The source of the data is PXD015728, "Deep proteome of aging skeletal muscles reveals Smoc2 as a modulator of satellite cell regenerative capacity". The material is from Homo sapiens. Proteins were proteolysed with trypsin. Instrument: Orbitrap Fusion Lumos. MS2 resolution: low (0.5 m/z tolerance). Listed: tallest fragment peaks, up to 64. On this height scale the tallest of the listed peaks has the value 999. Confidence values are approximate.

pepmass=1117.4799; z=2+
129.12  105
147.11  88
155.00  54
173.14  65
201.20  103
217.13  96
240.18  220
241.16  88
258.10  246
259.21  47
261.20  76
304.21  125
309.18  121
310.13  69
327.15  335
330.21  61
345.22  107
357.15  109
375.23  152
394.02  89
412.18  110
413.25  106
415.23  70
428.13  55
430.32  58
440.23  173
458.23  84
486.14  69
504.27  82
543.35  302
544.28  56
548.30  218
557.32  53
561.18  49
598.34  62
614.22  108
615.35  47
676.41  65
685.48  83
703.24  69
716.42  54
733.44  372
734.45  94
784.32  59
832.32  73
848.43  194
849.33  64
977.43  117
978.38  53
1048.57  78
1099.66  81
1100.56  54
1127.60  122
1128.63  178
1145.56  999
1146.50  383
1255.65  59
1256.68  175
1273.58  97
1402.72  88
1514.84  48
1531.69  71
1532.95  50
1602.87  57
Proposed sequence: EQSICAAEEQPAEDGQGETNK (confidence 99%)
PTMs: none
Precursor mass error: +0.5 ppm
Backbone bonds with an ion: 17 of 20
Protein match: Translocation protein SEC63 homolog (SEC63, Q9UGP8)
Residues: 486-506
Neutral mass: 2232.945 Da
Stretches of unproven order: E1-Q2, G17-T19
Peak assignments: 129.12 (y1-H2O), 147.11 (y1), 240.18 (b2-H2O), 258.10 (b2), 261.20 (y2), 327.15 (b3-H2O), 345.22 (b3), 430.32 (a4), 440.23 (b4-H2O), 458.23 (b4), 543.35 (b5-H2O), 548.30 (y5), 561.18 (b5), 614.22 (b6-H2O), 676.41 (y6), 685.48 (b7-H2O), 703.24 (b7), 716.42 (y7-NH3), 733.44 (y7), 734.45 (y7 isotope), 832.32 (b8), 848.43 (y8), 849.33 (y8 isotope), 977.43 (y9), 978.38 (y9 isotope), 1048.57 (y10), 1127.60 (y11-H2O), 1145.56 (y11), 1146.50 (y11 isotope), 1255.65 (y12-H2O), 1273.58 (y12), 1402.72 (y13), 1531.69 (y14), 1602.87 (y15)